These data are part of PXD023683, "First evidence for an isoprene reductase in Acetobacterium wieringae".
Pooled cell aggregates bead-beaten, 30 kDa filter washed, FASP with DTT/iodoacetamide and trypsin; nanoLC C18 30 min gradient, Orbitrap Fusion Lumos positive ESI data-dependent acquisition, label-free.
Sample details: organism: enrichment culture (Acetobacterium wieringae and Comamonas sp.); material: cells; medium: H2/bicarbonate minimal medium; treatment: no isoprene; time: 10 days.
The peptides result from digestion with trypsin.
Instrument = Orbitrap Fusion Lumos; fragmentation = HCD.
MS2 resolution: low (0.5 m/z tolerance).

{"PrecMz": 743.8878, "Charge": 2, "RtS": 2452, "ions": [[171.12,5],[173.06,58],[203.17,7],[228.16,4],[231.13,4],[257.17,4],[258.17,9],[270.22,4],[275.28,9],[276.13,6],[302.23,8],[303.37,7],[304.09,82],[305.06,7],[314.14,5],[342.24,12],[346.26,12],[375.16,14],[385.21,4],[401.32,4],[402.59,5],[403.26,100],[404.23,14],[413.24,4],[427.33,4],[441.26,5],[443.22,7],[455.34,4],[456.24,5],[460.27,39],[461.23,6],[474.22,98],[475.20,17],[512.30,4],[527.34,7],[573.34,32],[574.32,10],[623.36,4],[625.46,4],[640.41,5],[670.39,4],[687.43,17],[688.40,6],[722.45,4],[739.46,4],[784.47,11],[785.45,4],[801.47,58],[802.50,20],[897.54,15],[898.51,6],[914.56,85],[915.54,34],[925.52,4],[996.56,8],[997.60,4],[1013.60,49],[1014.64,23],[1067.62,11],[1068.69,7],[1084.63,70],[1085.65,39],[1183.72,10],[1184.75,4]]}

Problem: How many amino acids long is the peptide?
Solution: Number of residues: 13.

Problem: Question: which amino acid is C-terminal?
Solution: Lysine, symbol K.

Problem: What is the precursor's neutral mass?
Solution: Applying (m/z − 1.00728) × 2 yields 1485.761 Da.

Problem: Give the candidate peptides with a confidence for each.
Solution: {"(+43.01)-EMVAVLNNINAQK": 0.90}

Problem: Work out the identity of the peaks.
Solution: y2 at 275.28 | y3 at 346.26 | y4 at 460.27 | y6 at 687.43 | y7 at 801.47 | y7^2+ at 401.32 | y8 at 914.56 | y9 at 1013.60 | y10 at 1084.63 | y11 at 1183.72 | b1 at 173.06 | b2 at 304.09 | b3 at 403.26 | b4 at 474.22 | y2-H2O at 257.17 | y2-NH3 at 258.17 | y4-NH3 at 443.22 | y6-NH3 at 670.39 | y7-NH3 at 784.47 | y9-NH3 at 996.56 | y10-NH3 at 1067.62 | b3-H2O at 385.21 | b4-H2O at 456.24 | a3 at 375.16 | y5 or b5 at 573.34 | y8-NH3 or b8-NH3 at 897.54 | b3 M+1 at 404.23 | y4 M+1 at 461.23 | b4 M+1 at 475.20 | y6 M+1 at 688.40 | y7-NH3 M+1 at 785.45 | y7 M+1 at 802.50 | y8 M+1 at 915.54 | y9-NH3 M+1 at 997.60 | y9 M+1 at 1014.64 | y10-NH3 M+1 at 1068.69 | y10 M+1 at 1085.65 | y11 M+1 at 1184.75

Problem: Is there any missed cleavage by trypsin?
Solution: Count: 0.

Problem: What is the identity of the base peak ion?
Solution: m/z 403.26 is due to b3, that is, the first 3 residues (EMV), charge 1+.

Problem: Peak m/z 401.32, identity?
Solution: That peak, m/z 401.32, is y7^2+: the last 7 residues (NNINAQK), charge 2+.